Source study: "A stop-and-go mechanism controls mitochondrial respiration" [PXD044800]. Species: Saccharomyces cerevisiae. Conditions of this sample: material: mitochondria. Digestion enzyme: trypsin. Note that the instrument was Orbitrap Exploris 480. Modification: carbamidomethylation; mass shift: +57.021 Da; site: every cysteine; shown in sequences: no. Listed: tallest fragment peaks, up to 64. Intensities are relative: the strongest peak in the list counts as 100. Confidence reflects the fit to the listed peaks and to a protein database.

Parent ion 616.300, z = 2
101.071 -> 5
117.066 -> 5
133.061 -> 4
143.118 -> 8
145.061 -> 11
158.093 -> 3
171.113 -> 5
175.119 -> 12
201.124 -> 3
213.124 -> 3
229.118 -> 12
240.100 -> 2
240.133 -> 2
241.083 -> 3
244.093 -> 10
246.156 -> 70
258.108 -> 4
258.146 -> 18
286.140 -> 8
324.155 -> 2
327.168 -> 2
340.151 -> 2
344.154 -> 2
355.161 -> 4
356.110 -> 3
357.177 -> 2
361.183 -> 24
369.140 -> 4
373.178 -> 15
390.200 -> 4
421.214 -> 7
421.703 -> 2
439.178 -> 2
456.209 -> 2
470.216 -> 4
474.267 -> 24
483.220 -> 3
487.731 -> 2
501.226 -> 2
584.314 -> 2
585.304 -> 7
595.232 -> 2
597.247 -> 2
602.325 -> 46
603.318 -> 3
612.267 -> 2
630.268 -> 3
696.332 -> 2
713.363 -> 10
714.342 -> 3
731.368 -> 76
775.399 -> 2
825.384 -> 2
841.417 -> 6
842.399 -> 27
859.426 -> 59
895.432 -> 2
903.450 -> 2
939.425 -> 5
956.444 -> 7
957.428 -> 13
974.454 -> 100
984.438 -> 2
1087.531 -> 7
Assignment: SGLDQEQLDAR [99%]
Modifications: none | Formula: C49H82N16O21 | Source protein: Heme A synthase COX15 (COX15, P40086) | Position in protein: 221-231 | Observed mass: 1230.585 Da | Residues the ladder does not order: S1-G2
Annotation:
101.071 → Imm-Q
117.066 → a(2)
143.118 → internal GL-28
145.061 → b(2)
158.093 → y(1)-17
171.113 → internal GL
175.119 → y(1)
201.124 → internal LD-28
229.118 → internal LD
240.100 → internal QE-18
240.133 → b(3)-18
244.093 → internal DQ
246.156 → y(2)
258.108 → internal QE
258.146 → b(3)
286.140 → internal GLD
344.154 → y(3)-17
355.161 → b(4)-18
357.177 → internal LDQ
361.183 → y(3)
421.214 → y(7)-18^2+
421.703 → y(7)-17^2+
474.267 → y(4)
483.220 → b(5)-18
487.731 → y(8)^2+
501.226 → b(5)
584.314 → y(5)-18
585.304 → y(5)-17
602.325 → y(5)
612.267 → b(6)-18
630.268 → b(6)
713.363 → y(6)-18
714.342 → y(6)-17
731.368 → y(6)
841.417 → y(7)-18
842.399 → y(7)-17
859.426 → y(7)
956.444 → y(8)-18
957.428 → y(8)-17
974.454 → y(8)
1087.531 → y(9)